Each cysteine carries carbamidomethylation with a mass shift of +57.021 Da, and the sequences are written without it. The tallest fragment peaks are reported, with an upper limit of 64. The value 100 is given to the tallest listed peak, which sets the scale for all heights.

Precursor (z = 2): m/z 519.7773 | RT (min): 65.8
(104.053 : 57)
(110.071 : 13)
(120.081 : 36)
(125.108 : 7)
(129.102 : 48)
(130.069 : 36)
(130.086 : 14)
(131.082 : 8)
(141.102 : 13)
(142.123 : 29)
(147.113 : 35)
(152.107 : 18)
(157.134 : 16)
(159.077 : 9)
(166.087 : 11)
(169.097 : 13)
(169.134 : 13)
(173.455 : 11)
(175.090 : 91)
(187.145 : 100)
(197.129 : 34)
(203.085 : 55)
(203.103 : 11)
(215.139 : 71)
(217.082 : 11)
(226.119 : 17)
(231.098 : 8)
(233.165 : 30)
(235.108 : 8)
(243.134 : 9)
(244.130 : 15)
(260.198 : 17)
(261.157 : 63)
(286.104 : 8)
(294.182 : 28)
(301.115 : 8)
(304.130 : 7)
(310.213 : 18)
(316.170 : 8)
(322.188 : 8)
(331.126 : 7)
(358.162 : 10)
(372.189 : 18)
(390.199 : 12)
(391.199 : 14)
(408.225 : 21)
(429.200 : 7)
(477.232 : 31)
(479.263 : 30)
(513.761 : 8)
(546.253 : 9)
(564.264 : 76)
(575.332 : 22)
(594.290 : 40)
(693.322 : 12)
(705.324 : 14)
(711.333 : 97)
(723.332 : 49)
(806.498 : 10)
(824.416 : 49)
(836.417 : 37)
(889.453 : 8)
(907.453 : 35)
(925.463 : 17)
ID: LTIFSSENK [99%]
Monoisotopic mass: 1037.5393 Da
Bond coverage: 8 of 8
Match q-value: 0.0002
Protein's organism: Fusobacterium nucleatum
Precursor neutral mass: 1037.540 Da
Explained peaks: a2 at 187.145, y6 at 711.333, y5 at 564.264, b2 at 215.139, y2 at 261.157, y7 at 824.416, y1-18 at 129.102, Imm-F at 120.081, y1 at 147.113, y8-18 at 907.453, b2-18 at 197.129, y4 at 477.232, b3-18 at 310.213, y3-18 at 372.189, y8 at 925.463, y2-17 at 244.130, y1-17 at 130.086, y3 at 390.199, y6-18 at 693.322, SE internal at 217.082, y5-18 at 546.253, FS internal at 235.108, SEN internal at 331.126
Another precursor seems to contribute: MALEDANFK (2+), giving b2 at 203.085, y2 at 294.182, b3 at 316.170, y3 at 408.225, y4 at 479.263, y5 at 594.290, y6 at 723.332, y7 at 836.417

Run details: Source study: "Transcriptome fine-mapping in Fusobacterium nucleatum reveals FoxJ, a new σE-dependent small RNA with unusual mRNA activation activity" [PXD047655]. Species of origin: Fusobacterium nucleatum subsp. nucleatum ATCC 23726. The sample: strain: ATCC 23726; material: cells; genome: NZ_CP028109.1. Cleaved with trypsin. Fragment spectra were generated by HCD and measured on Orbitrap Fusion.